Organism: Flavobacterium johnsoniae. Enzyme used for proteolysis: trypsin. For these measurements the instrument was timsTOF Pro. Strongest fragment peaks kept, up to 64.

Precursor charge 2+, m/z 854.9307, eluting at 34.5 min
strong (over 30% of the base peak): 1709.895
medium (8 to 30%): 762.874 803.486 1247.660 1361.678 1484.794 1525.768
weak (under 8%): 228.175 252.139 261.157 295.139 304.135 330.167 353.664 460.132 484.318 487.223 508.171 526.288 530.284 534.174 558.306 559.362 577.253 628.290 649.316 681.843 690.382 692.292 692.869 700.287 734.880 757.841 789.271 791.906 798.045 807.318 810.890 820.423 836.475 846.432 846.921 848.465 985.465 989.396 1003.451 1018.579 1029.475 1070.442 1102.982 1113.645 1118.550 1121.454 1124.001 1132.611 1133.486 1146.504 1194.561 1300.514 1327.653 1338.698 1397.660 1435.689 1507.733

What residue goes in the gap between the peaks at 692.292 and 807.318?
The spacing comes out at 115.026. That corresponds to aspartate (D), residue mass 115.027.

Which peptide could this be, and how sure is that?
AIYNDDDVLMNAVKK
How sure: firm, 99%

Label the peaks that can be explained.
559.362 is y(5); 692.292 is b(6); 762.874 is y(13)(2+); 803.486 is y(7); 807.318 is b(7); 846.432 is precursor-NH3(2+); 1132.611 is y(10); 1133.486 is b(10)-NH3; 1361.678 is y(12); 1507.733 is y(13)-NH3

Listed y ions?
y5, y7, y10, y12 and y13.

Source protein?
Quinol:cytochrome c oxidoreductase membrane protein (SAMN05444388_101278, A0A1M5G713), residues 8 to 22.